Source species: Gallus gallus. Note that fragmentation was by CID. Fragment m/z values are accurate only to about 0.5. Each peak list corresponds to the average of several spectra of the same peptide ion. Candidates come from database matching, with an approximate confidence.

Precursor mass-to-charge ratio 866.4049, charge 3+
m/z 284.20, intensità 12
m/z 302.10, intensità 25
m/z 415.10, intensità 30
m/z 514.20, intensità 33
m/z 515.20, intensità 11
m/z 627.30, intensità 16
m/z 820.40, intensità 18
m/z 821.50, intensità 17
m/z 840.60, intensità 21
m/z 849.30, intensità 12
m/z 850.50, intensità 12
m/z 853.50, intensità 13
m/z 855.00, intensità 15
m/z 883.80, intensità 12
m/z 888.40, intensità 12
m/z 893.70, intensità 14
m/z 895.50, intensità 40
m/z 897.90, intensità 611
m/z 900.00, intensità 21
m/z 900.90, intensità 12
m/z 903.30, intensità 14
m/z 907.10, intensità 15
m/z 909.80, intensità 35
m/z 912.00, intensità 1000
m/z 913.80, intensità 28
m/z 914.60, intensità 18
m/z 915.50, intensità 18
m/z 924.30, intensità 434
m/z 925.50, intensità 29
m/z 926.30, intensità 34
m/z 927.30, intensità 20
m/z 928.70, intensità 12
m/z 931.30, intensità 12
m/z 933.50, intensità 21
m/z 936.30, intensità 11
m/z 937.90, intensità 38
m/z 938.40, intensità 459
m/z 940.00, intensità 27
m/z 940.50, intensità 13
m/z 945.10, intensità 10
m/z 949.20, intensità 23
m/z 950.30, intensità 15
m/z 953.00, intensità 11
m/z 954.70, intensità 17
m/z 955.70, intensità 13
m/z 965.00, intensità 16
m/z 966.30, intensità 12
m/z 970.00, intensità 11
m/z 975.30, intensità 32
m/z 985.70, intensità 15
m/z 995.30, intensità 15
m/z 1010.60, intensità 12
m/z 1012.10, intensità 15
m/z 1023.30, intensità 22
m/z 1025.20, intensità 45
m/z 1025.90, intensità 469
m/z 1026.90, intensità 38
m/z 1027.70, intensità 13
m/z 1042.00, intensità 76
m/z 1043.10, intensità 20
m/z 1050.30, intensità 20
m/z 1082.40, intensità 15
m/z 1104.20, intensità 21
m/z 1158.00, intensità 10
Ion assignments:
840.60 → y16++
912.00 → y18++
514.20 → b5
1025.90 → b20++
302.10 → y3-NH3
415.10 → y4-H2O
515.20 → b5 iso1
Proposed peptides: {"AAEELIFGSDHITTGASSDFDNATK": "strong"}
Modified residues: none
Monoisotopic mass: 2596.1929 Da
Share of listed intensity explained: 38%
Bonds covered: 4 of 24